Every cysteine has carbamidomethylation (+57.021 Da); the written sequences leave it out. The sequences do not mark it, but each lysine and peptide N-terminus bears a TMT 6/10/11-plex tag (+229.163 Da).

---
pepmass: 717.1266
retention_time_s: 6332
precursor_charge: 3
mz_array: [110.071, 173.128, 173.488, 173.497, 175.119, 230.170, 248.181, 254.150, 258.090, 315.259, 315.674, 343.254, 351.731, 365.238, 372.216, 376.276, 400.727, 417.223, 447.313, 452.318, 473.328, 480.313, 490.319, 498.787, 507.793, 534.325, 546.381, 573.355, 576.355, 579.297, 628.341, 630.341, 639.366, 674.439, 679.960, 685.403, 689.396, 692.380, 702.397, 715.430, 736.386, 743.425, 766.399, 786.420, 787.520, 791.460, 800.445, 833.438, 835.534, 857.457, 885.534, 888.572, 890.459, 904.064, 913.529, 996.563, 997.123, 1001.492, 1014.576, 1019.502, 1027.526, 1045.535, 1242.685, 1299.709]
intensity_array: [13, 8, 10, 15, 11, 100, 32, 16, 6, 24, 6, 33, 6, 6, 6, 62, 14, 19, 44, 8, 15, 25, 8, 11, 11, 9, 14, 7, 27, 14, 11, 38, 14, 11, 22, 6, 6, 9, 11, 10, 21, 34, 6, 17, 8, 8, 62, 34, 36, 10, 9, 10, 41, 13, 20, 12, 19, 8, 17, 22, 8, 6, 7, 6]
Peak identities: 376.276 is y1 +K, 546.381 is y3 +GL, 674.439 is y4 +Q, 787.520 is y5 +I, 888.572 is y6 +T, 679.960 is y8²⁺ +KL, 835.534 is y11²⁺ +PVD, 904.064 is y12²⁺ +H, 343.254 is b1 +I, 480.313 is b2 +H, 791.460 is b5 +PVD, 315.259 is a1, 452.318 is a2, 110.071 is immonium H, 230.170 is tag ion
Ranking:
1. IHPVDKLTIQGLK | high
Monoisotopic mass: 2148.3603 Da
Error: -1.1 ppm
Intensity explained: 34%
Cleavages seen: 8 of 12
Order taken from the database: P3-D5, K6-L7, G11-L12
Probably mixed in: LEEAGGATSVQIEM[Oxidation]NK, charge 3, m/z 717.72; its peaks: 490.319 is y2, 766.399 is y4, 786.420 is b6, 857.457 is b7, 1045.535 is b9

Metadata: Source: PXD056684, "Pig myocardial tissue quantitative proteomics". The sample is from Sus scrofa domesticus. Sample details: strain: Large White; material: myocardial tissue. Proteolysis: trypsin. How were the spectra acquired? On Orbitrap Fusion, using HCD.